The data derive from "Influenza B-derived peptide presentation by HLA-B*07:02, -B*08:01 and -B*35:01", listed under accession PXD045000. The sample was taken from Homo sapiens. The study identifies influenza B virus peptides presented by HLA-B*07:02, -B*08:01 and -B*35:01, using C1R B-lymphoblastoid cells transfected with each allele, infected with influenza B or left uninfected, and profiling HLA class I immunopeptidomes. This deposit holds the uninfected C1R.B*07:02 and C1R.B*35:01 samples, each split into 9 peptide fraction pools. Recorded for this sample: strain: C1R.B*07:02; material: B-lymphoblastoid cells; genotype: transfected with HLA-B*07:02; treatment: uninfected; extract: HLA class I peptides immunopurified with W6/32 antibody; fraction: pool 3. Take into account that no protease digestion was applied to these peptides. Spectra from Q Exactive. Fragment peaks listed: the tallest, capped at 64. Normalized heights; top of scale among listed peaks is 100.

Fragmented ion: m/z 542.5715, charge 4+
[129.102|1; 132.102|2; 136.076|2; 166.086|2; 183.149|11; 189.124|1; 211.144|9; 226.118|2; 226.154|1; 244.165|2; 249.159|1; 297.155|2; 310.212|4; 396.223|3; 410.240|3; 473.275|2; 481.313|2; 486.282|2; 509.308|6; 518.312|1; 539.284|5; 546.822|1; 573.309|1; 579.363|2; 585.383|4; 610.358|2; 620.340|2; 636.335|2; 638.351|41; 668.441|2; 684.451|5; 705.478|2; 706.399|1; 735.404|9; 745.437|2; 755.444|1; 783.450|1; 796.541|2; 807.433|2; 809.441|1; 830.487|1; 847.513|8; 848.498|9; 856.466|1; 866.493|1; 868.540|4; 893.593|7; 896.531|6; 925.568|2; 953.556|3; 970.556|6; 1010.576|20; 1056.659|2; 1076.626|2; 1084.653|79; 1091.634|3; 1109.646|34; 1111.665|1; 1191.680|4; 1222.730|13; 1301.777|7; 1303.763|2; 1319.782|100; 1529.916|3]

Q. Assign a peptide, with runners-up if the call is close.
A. VPQALEPLPIVYYVGRKPK
Posterior probability: 99%

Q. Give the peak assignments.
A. {"1319.782": "y11", "638.351": "b6", "1109.646": "y9", "1010.576": "y8", "1222.730": "y10", "183.149": "internal PL-CO", "735.404": "b7", "211.144": "internal PL", "847.513": "y7", "509.308": "b5", "684.451": "y6", "539.284": "internal IVYY", "310.212": "internal PIV", "585.383": "y5", "396.223": "b4", "953.556": "b17-H2O^2+", "410.240": "internal PQAL", "1529.916": "y13", "244.165": "y2", "297.155": "internal PQA", "620.340": "b6-H2O", "610.358": "a6", "136.076": "Y immonium", "636.335": "internal PIVYY", "481.313": "a5", "473.275": "internal PIVY", "226.118": "internal PQ", "129.102": "y1-H2O", "226.154": "y2-H2O"}

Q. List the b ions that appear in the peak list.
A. b4, b5, b6 and b7.

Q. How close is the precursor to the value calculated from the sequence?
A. The computed m/z is 542.5714; the error is therefore +0.2 ppm.